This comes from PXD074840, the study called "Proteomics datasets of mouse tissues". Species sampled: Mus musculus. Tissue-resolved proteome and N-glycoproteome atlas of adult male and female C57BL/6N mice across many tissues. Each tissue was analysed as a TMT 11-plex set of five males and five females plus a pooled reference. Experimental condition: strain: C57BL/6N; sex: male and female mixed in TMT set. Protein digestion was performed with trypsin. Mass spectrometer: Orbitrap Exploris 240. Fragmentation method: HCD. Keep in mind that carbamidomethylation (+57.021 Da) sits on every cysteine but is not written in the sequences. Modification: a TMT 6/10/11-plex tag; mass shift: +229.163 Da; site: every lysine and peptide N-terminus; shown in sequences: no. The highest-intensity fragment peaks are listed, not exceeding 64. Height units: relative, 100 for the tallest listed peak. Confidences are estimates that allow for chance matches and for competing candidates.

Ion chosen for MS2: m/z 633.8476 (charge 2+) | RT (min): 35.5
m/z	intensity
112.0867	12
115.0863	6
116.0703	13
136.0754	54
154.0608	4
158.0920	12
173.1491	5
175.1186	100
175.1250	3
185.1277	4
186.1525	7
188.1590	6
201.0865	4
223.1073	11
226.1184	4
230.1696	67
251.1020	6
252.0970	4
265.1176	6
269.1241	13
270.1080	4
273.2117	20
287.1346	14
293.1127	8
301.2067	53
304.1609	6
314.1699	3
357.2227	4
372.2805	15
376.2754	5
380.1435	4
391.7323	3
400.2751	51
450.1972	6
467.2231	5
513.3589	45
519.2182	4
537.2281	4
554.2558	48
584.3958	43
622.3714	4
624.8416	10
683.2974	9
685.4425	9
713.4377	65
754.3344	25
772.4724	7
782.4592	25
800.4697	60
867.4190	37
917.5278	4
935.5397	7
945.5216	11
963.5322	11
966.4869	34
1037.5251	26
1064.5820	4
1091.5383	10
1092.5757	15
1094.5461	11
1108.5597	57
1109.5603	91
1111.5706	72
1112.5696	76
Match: AVLAESYER
Match probability: 99%
Theoretical neutral mass: 1265.6819 Da | Precursor error: -1.0 ppm | Explained intensity: 68% | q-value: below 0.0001 | From protein: Cytoplasmic aconitate hydratase (Aco1, P28271)
Assigned peaks:
y1	175.1186
whole tag	230.1696
b5	713.4377
b6	800.4697
Y immonium	136.0754
b1	301.2067
b2	400.2751
y4	554.2558
b3	513.3589
b4	584.3958
y7	867.4190
y8	966.4869
b6-H2O	782.4592
y6	754.3344
a1	273.2117
a2	372.2805
b8	1092.5757
y2-NH3	287.1346
R-NH3 immonium	112.0867
y1-NH3	158.0920
b7	963.5322
b7-H2O	945.5216
internal SY-CO	223.1073
p-H2O^2	624.8416
y5	683.2974
a5	685.4425
internal YE	293.1127
a6	772.4724
a7	935.5397
internal SY	251.1020
y3-NH3	450.1972
internal YE-CO	265.1176
y2	304.1609
y3	467.2231
y4-NH3	537.2281
internal LA	185.1277
internal ESY	380.1435
internal AE	201.0865
a8	1064.5820
internal LAE	314.1699